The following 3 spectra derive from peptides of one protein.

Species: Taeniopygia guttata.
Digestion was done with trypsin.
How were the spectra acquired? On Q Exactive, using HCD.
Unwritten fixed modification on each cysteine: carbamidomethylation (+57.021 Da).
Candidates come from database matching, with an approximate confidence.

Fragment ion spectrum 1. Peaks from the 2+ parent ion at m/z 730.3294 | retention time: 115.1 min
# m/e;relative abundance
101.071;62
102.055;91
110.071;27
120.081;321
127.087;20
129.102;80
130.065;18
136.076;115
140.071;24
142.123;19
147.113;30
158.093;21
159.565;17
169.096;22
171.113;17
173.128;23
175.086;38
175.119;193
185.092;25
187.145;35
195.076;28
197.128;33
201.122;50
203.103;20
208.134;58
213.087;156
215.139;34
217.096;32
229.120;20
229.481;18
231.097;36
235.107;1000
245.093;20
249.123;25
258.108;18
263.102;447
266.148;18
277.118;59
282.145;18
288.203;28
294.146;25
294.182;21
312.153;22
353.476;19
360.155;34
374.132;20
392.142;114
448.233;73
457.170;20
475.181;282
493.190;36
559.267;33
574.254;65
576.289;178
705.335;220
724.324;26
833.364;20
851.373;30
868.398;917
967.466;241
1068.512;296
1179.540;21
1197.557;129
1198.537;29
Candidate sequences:
  DFETVYEQCLR (confidence 99%)
Assignments: 235.107 is a2+ | 868.398 is y6+ | 263.102 is b2+ | 120.081 is Imm-F | 1068.512 is y8+ | 475.181 is b4-H2O+ | 967.466 is y7+ | 705.335 is y5+ | 175.119 is y1+ | 576.289 is y4+ | 213.087 is internal-ET-H2O | 1197.557 is y9+ | 136.076 is Imm-Y | 392.142 is b3+ | 102.055 is Imm-E | 448.233 is y3+ | 574.254 is b5-H2O+ | 101.071 is Imm-Q | 277.118 is internal-FE | 201.122 is internal-TV | 493.190 is b4+ | 231.097 is internal-ET | 559.267 is y4-NH3+ | 851.373 is y6-NH3+ | 288.203 is y2+ | 249.123 is internal-FE-CO | 173.128 is internal-TV-CO | 1179.540 is y9-H2O+ | 158.093 is y1-NH3+ | 374.132 is b3-H2O+ | 245.093 is b2-H2O+ | 203.103 is internal-ET-CO | 258.108 is internal-EQ

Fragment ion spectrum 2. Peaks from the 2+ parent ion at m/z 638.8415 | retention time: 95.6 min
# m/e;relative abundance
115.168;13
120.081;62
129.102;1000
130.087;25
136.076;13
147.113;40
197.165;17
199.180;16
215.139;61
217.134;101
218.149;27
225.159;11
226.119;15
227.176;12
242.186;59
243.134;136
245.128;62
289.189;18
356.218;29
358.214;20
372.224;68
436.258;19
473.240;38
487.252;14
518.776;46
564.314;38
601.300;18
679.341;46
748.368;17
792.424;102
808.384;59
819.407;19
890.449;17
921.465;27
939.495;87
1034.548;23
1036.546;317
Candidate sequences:
  IELLGTYDPQK (confidence 99%)
Assignments: 129.102 is y1-H2O+ | 243.134 is b2+ | 372.224 is y3+ | 215.139 is a2+ | 808.384 is y7+ | 147.113 is y1+ | 356.218 is b3+ | 921.465 is y8+ | 130.087 is y1-NH3+ | 1034.548 is y9+ | 487.252 is y4+ | 136.076 is Imm-Y
Probably mixed in: IKPFLDQFAAK (2+), giving 218.149 is y2+ | 242.186 is b2+ | 289.189 is y3+ | 436.258 is y4+ | 564.314 is y5+ | 679.341 is y6+ | 792.424 is y7+ | 939.495 is y8+ | 1036.546 is y9+

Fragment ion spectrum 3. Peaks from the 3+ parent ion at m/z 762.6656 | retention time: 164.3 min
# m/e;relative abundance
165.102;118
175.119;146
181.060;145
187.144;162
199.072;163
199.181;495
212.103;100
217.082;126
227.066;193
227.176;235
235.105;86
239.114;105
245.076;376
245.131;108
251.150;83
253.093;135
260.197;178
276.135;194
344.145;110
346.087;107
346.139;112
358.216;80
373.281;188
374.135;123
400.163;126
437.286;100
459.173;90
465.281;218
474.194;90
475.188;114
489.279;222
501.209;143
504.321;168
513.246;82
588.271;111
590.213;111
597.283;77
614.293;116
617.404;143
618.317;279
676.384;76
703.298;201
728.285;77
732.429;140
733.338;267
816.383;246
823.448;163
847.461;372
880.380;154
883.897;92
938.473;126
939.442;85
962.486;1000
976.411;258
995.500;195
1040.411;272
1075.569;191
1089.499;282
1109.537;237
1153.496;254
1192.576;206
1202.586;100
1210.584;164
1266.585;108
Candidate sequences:
  EDFQTFDHILCM[Oxidation]DESNLR (confidence 99%)
Assignments: 245.076 is b2+ | 1089.499 is y9-CH4SO+ | 618.317 is y5+ | 1040.411 is y8+ | 733.338 is y6+ | 976.411 is y8-CH4SO+ | 1153.496 is y9+ | 816.383 is y7-CH4SO+ | 489.279 is y4+ | 227.066 is b2-H2O+ | 880.380 is y7+ | 175.119 is y1+ | 501.209 is internal-TFDH | 217.082 is a2+ | 400.163 is internal-FDH | 374.135 is b3-H2O+ | 1266.585 is y10+ | 1202.586 is y10-CH4SO+ | 883.897 is y14++ | 513.246 is internal-FDHI

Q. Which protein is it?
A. Low molecular weight phosphotyrosine protein phosphatase (ACP1, A0A674H2C2).

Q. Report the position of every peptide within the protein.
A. EDFQTFDHILCMDESNLR (190-207), IELLGTYDPQK (223-233), DFETVYEQCLR (247-257).

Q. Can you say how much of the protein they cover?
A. A total of 40 of 267 residues (15%).